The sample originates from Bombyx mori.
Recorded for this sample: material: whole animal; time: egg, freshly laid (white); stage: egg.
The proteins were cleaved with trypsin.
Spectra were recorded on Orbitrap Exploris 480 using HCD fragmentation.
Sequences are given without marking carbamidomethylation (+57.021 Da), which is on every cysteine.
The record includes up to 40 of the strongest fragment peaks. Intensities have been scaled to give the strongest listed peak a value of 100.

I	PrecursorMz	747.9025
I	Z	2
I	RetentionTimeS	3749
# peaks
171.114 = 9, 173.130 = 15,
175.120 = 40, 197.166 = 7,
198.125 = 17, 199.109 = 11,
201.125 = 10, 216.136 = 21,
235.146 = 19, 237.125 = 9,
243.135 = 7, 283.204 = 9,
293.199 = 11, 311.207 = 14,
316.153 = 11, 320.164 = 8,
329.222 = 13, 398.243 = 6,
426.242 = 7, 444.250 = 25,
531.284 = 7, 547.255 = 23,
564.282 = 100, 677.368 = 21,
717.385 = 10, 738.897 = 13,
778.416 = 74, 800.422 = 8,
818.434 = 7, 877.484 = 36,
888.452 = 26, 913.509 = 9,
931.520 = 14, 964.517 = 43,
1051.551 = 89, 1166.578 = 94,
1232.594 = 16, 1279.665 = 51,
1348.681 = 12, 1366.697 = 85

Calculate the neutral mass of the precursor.
1493.790 Da [(m/z − 1.00728) × 2].

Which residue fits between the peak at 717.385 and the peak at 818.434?
Measured gap 101.049 versus residue mass 101.048: a match to threonine (T).

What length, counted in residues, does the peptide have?
Residue count: 13.

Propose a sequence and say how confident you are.
KSIDSSVTIPYER (0.90)

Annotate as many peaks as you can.
564.282,y4
1166.578,y10
1051.551,y9
1366.697,y12
778.416,y6
1279.665,y11
964.517,y8
175.120,y1
877.484,y7
444.250,b4
547.255,y4-NH3
677.368,y5
216.136,b2
198.125,b2-H2O
173.130,int SI-CO
931.520,b9
311.207,b3-H2O
738.897,prec-H2O 2+
329.222,b3
1348.681,y12-H2O
199.109,b2-NH3
316.153,int SID
201.125,int SI
717.385,b7
913.509,b9-H2O
800.422,b8-H2O
818.434,b8
531.284,b5
426.242,b4-H2O